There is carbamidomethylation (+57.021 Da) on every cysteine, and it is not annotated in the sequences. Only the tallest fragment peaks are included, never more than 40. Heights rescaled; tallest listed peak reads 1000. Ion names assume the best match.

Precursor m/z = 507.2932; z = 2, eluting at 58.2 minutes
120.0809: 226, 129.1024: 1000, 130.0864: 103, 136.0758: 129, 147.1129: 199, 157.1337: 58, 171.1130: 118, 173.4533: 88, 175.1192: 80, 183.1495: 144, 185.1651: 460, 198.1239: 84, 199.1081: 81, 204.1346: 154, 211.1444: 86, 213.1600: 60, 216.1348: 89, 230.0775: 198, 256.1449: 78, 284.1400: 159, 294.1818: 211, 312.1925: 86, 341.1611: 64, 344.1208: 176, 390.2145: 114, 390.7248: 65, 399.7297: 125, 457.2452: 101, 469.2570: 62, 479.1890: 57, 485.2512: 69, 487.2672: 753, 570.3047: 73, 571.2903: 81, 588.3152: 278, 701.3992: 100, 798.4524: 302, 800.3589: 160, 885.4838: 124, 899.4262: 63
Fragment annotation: 129.1024 = y1-H2O, 130.0864 = y1-NH3, 147.1129 = y1, 183.1495 = PL-CO internal, 198.1239 = b2-H2O, 199.1081 = b2-NH3, 204.1346 = y2, 211.1444 = PL internal, 216.1348 = b2, 256.1449 = PW-CO internal, 284.1400 = PW internal, 294.1818 = PLT-H2O internal, 312.1925 = PLT internal, 341.1611 = PWG internal, 390.2145 = y3, 390.7248 = y7-H2O^2, 399.7297 = y7^2, 469.2570 = y4-H2O, 487.2672 = y4, 570.3047 = y5-H2O, 571.2903 = y5-NH3, 588.3152 = y5, 701.3992 = y6, 798.4524 = y7, 885.4838 = y8
ID: KSPLTPWGK - 99%
PTMs: none | Matched intensity: 69% | Backbone bonds with an ion: 8 of 8 | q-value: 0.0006 | Protein: Large ribosomal subunit protein uL2 (rplB, Q8RIF8) | Protein positions: 244-252 | Measured neutral mass: 1012.572 Da | Stretches of unproven order: none

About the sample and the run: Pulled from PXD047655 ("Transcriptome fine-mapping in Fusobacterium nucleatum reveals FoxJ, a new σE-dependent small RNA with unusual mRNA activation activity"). The sample material stems from Fusobacterium nucleatum subsp. nucleatum ATCC 23726. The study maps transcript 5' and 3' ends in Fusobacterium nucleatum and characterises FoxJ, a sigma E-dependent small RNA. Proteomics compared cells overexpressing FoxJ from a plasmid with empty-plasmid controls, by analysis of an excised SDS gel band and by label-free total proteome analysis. Recorded for this sample: strain: ATCC 23726; material: cells; genome: NZ_CP028109.1. The digestion used trypsin. Fragmentation was carried out by HCD, with Orbitrap Fusion as the instrument.